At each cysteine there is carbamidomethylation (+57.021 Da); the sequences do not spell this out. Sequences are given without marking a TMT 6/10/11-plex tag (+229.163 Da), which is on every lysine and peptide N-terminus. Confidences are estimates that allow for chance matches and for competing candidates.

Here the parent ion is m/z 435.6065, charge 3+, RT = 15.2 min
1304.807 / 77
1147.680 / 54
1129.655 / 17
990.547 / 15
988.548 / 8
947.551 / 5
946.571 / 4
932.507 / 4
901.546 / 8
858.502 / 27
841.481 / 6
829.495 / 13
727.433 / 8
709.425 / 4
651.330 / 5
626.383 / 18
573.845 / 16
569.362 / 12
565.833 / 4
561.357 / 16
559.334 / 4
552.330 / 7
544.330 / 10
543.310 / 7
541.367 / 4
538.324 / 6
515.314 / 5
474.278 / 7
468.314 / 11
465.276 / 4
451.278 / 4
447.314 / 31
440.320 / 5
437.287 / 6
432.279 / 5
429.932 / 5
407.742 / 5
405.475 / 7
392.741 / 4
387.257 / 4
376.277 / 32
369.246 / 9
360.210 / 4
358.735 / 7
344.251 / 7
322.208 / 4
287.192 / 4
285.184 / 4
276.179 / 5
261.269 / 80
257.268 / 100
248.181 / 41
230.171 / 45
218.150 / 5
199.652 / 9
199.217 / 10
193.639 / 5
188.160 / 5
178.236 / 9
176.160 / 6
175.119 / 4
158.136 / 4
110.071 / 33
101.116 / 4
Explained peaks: y1 +K 376.277 | y2 +A 447.314 | y3 +N 561.357 | b1^2 +R 193.639 | b4^2 +VTG 322.208 | b6 +TN 858.502 | b7^2 +A 465.276 | y3-17 544.330 | b2-17 468.314 | b3-17 569.362 | b3-17^2 285.184 | b4-17 626.383 | b5-17 727.433 | b6-17 841.481 | precursor-17^3 429.932 | precursor 1304.807 | tag ion 230.171
Assignment: RVTGTNAK
Assignment confidence: 0.99
Alternative assignments: -
Error: -0.1 ppm
Backbone bonds with an ion: 5 of 7
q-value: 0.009
Neutral mass: 1303.798 Da

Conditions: The specimen is from Bacillus subtilis PY79. Sample conditions: strain: PY79; material: mature spores; extract: high pH reversed-phase peptide fraction; fraction: 6. Proteins were cut into peptides with trypsin. The spectra were recorded on Orbitrap Fusion.